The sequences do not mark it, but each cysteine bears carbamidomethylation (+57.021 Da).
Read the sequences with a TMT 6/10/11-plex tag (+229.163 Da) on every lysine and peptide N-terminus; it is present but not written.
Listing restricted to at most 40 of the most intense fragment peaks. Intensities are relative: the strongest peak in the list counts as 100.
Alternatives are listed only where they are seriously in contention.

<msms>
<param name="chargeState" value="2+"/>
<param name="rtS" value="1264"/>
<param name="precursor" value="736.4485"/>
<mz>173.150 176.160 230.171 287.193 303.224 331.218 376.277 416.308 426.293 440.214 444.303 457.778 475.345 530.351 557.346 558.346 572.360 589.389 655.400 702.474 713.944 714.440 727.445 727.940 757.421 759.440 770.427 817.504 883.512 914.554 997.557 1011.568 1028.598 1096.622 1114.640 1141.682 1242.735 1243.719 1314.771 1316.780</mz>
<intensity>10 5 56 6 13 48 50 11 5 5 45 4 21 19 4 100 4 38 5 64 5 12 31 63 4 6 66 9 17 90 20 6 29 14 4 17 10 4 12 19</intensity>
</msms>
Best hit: TLNPDINVK, probability 99%
Elemental formula: C60[13C]8H116N14[15N]2O19; Matched intensity: 89%; Bonds covered: 8 of 8; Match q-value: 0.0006; Protein match: 1,3-beta-glucan synthase (CHLRE_13g574900v5, A0A2K3CZX6); Protein positions: 2680-2688; Neutral mass: 1470.882 Da; Order taken from the database: none
Labelled peaks: cleaved tag at 230.171, a1 at 303.224, b1 at 331.218, y1 at 376.277, a2 at 416.308, b2-18 at 426.293, int. LNPD at 440.214, b2 at 444.303, y6^2 at 457.778, y2 at 475.345, a3 at 530.351, b3 at 558.346, y3-17 at 572.360, y3 at 589.389, b4 at 655.400, y4 at 702.474, precursor-18^2 at 727.445, precursor-17^2 at 727.940, b5 at 770.427, y5 at 817.504, b6 at 883.512, y6 at 914.554, b7 at 997.557, y7-17 at 1011.568, y7 at 1028.598, b8 at 1096.622, y8 at 1141.682

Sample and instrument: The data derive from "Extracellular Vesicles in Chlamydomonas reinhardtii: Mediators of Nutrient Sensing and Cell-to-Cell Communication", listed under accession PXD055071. Material from Chlamydomonas reinhardtii was analysed. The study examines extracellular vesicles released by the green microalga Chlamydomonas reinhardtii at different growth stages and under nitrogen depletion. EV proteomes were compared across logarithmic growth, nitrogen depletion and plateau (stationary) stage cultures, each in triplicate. Conditions of this sample: material: extracellular vesicles from culture medium. Proteins were subjected to digestion with trypsin. Setup: Orbitrap Fusion, HCD.